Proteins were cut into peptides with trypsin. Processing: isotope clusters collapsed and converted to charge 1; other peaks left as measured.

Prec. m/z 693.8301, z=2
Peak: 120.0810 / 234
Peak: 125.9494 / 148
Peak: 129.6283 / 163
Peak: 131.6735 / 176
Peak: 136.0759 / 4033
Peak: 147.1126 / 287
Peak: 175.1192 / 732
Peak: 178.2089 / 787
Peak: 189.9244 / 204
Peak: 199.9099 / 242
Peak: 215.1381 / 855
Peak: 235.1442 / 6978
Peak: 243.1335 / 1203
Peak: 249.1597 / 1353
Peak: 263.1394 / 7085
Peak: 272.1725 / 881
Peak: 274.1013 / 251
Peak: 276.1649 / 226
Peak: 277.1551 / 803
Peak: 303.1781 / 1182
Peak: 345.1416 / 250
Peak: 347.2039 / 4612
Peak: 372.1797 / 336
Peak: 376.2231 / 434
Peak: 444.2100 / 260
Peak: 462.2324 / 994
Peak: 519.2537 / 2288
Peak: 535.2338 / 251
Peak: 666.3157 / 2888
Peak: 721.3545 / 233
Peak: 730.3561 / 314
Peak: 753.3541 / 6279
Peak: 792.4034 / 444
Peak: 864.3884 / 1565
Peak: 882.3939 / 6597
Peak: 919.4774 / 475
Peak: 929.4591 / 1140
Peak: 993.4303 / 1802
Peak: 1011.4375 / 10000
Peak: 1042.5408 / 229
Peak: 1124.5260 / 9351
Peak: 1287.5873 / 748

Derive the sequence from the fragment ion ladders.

Precursor neutral mass is 1385.646 Da (m/z 693.8301, charge state 2+).

y series (read from the C-terminus; start 19.018, water plus a proton):
y1 175.1192: +156.1014 = R
y2 276.1649: +101.0457 = T
y3 347.2039: +71.0390 = A
y4 462.2324: +115.0285 = maybe D
y5 519.2537: +57.0213 = G
y6 666.3157: +147.0620 = F
y7 753.3541: +87.0384 = S
y8 882.3939: +129.0398 = E
y9 1011.4375: +129.0436 = E
y10 1124.5260: +113.0885 = L/I
y11 1287.5873: +163.0613 = Y
Spacing between the final y ion and MH+: 99.07 = V

b ladder, starting at 1.007 for a proton, read from the N-terminus:
b2 263.1394: +262.1321 = possibly V + Y (order not shown)
b3 376.2231: +113.0837 = L/I

Reading, N- to C-terminus: VYLEESFG[115.0285]ATR (unresolved stretches are given as masses). L stands for leucine or isoleucine, which have the same mass.

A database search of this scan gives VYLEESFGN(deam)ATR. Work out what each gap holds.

115.0285 Da is N(deam), whose residues add up to 115.027.
Whole peptide: calculated 1385.646 Da, measured 1385.646.

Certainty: 99%
Matched peaks: 120.08 is imm. F | 136.08 is imm. Y | 175.12 is y1 | 215.14 is int LE-CO | 235.14 is a2 | 243.13 is int LE | 249.16 is int YL-CO | 263.14 is b2 | 276.16 is y2 | 277.16 is int YL | 345.14 is int GN(deam)AT | 347.20 is y3 | 372.18 is int LEE | 376.22 is b3 | 462.23 is y4 | 519.25 is y5 | 666.32 is y6 | 753.35 is y7 | 864.39 is y8-H2O | 882.39 is y8 | 993.43 is y9-H2O | 1011.44 is y9 | 1124.53 is y10 | 1287.59 is y11